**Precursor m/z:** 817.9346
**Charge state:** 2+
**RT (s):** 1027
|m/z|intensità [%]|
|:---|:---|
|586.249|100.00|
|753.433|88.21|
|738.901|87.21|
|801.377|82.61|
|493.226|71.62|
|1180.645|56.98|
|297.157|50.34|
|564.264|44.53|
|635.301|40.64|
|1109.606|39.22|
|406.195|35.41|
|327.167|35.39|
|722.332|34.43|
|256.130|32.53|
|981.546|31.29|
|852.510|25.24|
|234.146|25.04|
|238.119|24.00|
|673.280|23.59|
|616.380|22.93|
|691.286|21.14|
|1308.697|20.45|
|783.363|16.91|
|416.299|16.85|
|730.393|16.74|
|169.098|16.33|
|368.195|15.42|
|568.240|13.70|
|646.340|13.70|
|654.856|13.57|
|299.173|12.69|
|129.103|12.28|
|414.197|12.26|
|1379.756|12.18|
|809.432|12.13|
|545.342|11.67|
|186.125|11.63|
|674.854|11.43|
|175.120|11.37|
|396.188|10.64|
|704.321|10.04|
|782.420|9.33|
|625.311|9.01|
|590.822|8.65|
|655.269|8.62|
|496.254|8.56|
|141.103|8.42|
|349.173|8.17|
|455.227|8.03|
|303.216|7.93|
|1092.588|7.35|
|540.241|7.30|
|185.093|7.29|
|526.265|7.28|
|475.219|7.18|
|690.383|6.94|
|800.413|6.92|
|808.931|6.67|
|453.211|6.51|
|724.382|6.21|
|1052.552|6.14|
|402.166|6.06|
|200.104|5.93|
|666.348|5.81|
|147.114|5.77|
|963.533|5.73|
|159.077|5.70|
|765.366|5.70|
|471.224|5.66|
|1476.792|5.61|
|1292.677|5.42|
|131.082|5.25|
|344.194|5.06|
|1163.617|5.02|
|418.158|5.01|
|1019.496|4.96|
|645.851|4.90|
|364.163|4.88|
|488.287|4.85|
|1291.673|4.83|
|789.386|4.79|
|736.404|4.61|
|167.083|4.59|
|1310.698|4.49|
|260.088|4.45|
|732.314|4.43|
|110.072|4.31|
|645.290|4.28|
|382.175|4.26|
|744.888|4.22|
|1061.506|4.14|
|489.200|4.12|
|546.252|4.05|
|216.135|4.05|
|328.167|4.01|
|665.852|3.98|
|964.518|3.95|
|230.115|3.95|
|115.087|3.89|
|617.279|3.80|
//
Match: ASPAQAQEVHAELRK
Match probability: 0.99
Calculated mass: 1633.8536 Da
Matched intensity: 54%
Bond coverage: 14 of 14
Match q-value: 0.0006
Termini: one end was not made by the enzyme
Matched peaks: 147.114 = y1+; 303.216 = y2+; 416.299 = y3+; 545.342 = y4+; 616.380 = y5+; 753.433 = y6+; 852.510 = y7+; 981.546 = y8+; 1109.606 = y9+; 1180.645 = y10+; 590.822 = y10++; 1308.697 = y11+; 654.856 = y11++; 1379.756 = y12+; 690.383 = y12++; 1476.792 = y13+; 738.901 = y13++; 782.420 = y14++; 159.077 = b2+; 256.130 = b3+; 327.167 = b4+; 455.227 = b5+; 526.265 = b6+; 783.363 = b8+; 1019.496 = b10+; 744.888 = b14++; 129.103 = y1-H2O+; 736.404 = y6-NH3+; 963.533 = y8-H2O+; 964.518 = y8-NH3+; 1092.588 = y9-NH3+; 1163.617 = y10-NH3+; 1291.673 = y11-NH3+; 645.851 = y11-H2O++; 646.340 = y11-NH3++; 730.393 = y13-NH3++; 238.119 = b3-H2O+; 765.366 = b8-H2O+; 131.082 = a2+; 299.173 = a4+; 808.931 = prec-H2O++; 809.432 = prec-NH3++; 141.103 = PA-CO internal; 167.083 = SP-H2O internal; 169.098 = PA internal; 185.093 = SP internal; 200.104 = AQ internal; 297.157 = PAQ internal; 368.195 = PAQA internal; 496.254 = PAQAQ internal; 110.072 = imm. H; 1292.677 = y11-NH3+ M+1

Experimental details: The protease here was trypsin. The spectra were recorded with HCD fragmentation.